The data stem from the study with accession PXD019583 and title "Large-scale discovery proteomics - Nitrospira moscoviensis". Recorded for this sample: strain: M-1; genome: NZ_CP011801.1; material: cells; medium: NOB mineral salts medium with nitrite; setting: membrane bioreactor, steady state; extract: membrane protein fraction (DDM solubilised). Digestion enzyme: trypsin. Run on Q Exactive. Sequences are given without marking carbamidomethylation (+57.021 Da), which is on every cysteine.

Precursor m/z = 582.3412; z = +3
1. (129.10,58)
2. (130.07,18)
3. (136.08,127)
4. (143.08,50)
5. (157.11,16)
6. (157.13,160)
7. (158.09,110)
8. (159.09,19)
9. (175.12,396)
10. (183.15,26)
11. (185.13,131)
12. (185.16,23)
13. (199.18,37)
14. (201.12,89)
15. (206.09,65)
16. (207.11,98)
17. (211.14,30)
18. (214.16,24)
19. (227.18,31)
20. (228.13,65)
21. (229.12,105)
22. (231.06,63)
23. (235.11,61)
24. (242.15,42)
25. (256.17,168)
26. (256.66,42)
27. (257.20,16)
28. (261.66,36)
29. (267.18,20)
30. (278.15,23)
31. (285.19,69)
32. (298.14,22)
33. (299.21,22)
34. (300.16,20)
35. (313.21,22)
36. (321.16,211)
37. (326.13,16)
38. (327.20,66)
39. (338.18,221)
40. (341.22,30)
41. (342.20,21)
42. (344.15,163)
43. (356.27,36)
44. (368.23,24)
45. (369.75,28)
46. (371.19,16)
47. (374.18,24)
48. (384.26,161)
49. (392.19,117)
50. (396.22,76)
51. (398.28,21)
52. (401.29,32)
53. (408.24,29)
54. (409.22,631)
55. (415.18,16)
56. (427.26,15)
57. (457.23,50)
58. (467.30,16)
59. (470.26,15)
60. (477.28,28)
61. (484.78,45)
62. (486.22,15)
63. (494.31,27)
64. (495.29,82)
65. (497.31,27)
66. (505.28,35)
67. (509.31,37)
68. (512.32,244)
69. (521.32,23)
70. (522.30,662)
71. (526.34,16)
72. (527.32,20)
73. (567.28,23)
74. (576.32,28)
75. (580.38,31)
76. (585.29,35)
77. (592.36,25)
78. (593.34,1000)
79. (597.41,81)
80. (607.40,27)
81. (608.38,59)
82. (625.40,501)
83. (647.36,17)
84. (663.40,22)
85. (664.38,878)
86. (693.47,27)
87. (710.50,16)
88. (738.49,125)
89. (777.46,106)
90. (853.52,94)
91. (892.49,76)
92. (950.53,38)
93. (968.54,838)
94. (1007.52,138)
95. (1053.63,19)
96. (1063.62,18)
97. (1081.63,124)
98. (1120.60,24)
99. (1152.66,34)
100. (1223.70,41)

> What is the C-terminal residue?
Residue: arginine (R).

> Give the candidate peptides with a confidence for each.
{"KGVVQILDDLAALAYR": "99%"}

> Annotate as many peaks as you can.
* 136.08 = Imm-Y
* 143.08 = internal AA
* 157.11 = y1-H2O
* 157.13 = internal LA-CO
* 158.09 = y1-NH3
* 175.12 = y1
* 185.13 = internal LA
* 199.18 = internal IL-CO
* 201.12 = internal LD-CO
* 207.11 = internal AY-CO
* 214.16 = internal QI-CO
* 227.18 = internal IL
* 228.13 = internal VQ
* 229.12 = internal LD
* 231.06 = internal DD
* 235.11 = internal AY
* 242.15 = internal QI
* 256.17 = internal GVV
* 256.66 = b5²⁺
* 257.20 = a3
* 261.66 = y4²⁺
* 267.18 = b3-H2O
* 285.19 = b3
* 300.16 = internal DLA
* 313.21 = b6²⁺
* 321.16 = y2-NH3
* 327.20 = internal VVQ
* 338.18 = y2
* 341.22 = internal VQI
* 344.15 = internal LDD
* 356.27 = a4
* 369.75 = b7²⁺
* 371.19 = internal DLAA
* 384.26 = b4
* 392.19 = y3-NH3
* 409.22 = y3
* 415.18 = internal DDLA
* 427.26 = b8²⁺
* 457.23 = internal ILDD
* 470.26 = internal QILD
* 484.78 = b9²⁺
* 494.31 = b5-H2O
* 495.29 = b5-NH3
* 505.28 = y4-NH3
* 512.32 = b5
* 522.30 = y4
* 576.32 = y5-NH3
* 593.34 = y5
* 597.41 = a6
* 607.40 = b6-H2O
* 608.38 = b6-NH3
* 625.40 = b6
* 647.36 = y6-NH3
* 664.38 = y6
* 710.50 = a7
* 738.49 = b7
* 777.46 = y7
* 853.52 = b8
* 892.49 = y8
* 950.53 = b9-H2O
* 968.54 = b9
* 1007.52 = y9
* 1053.63 = a10
* 1063.62 = b10-H2O
* 1081.63 = b10
* 1120.60 = y10
* 1152.66 = b11
* 1223.70 = b12

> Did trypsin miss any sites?
Missed sites: 1, after K1.